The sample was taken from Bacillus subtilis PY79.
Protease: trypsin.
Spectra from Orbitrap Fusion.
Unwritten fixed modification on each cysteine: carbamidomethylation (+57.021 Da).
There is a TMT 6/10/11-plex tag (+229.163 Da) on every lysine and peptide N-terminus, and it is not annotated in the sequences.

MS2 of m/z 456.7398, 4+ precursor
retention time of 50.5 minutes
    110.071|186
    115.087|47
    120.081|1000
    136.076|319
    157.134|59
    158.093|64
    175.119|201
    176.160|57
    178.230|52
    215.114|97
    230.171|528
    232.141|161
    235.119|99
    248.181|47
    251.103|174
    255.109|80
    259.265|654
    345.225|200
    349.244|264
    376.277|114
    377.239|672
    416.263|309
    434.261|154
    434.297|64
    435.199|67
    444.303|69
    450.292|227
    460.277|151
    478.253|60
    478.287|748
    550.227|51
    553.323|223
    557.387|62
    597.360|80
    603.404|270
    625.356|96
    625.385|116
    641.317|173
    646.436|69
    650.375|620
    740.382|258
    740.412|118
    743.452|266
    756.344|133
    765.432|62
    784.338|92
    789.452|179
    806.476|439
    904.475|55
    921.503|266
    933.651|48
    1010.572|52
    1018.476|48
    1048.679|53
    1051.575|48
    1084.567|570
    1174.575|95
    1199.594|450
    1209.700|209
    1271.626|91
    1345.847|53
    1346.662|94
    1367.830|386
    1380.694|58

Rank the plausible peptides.
FTFDYDRPHAIGR
Confidence: 0.99

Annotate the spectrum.
110.071 imm H | 120.081 imm F | 136.076 imm Y | 158.093 y1-NH3 | 175.119 y1 | 215.114 y2-NH3 | 230.171 intact tag | 232.141 y2 | 235.119 internal PH | 345.225 y3 | 349.244 a1 | 377.239 b1 | 416.263 y4 | 435.199 internal YDR | 450.292 a2 | 460.277 b2-H2O | 478.287 b2 | 550.227 internal DYDR | 553.323 y5 | 597.360 a3 | 625.356 b3 | 650.375 y6 | 740.382 b4 | 789.452 y7-NH3 | 806.476 y7 | 904.475 y8-NH3 | 921.503 y8 | 1018.476 b6 | 1084.567 y9 | 1174.575 b7 | 1199.594 y10 | 1271.626 b8 | 1346.662 y11